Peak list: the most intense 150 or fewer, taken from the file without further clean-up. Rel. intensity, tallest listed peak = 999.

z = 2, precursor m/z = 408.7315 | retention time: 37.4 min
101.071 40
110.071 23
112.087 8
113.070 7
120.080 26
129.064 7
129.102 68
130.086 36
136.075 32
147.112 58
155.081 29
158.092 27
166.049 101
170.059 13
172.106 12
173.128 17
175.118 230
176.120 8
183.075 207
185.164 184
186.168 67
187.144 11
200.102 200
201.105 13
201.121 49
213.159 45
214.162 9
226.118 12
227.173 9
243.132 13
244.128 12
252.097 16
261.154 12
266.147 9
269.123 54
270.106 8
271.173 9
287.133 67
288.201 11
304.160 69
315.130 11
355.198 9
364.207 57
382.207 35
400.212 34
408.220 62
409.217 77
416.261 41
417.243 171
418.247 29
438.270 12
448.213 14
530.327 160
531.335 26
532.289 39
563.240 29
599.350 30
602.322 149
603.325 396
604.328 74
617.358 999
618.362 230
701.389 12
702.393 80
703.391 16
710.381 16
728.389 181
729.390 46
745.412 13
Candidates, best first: {"AQSLLER": "confident"}
Formula: C34H61N11O12
Theoretical neutral mass: 815.4501 Da
Precursor error: -2.0 ppm
Share of listed intensity explained: 61%
Bond coverage: 6 of 6
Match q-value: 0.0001
Order not fixed by the main ion series: none
Assignments: 617.358 = y5; 175.118 = y1; 618.362 = y5 isotope; 183.075 = b2-NH3; 200.102 = b2; 728.389 = y6-NH3; 417.243 = y3; 530.327 = y4; 304.160 = y2; 287.133 = b3; 364.207 = y6-H2O++; 269.123 = b3-H2O; 201.121 = int SL; 729.390 = y6-NH3 isotope; 101.071 = Imm-Q; 382.207 = b4-H2O; 599.350 = y5-H2O; 418.247 = y3 isotope; 158.092 = y1-NH3; 173.128 = int SL-CO; 243.132 = int LE; 201.105 = b2 isotope; 745.412 = y6; 172.106 = a2; 227.173 = int LL; 270.106 = b3-NH3; 112.087 = Imm-R-NH3; 176.120 = y1 isotope

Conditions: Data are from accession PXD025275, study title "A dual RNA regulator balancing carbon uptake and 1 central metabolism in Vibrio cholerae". The sample was obtained from Vibrio cholerae O1 biovar El Tor str. N16961. Digestion: trypsin. Which instrument and fragmentation? Q Exactive Plus and HCD.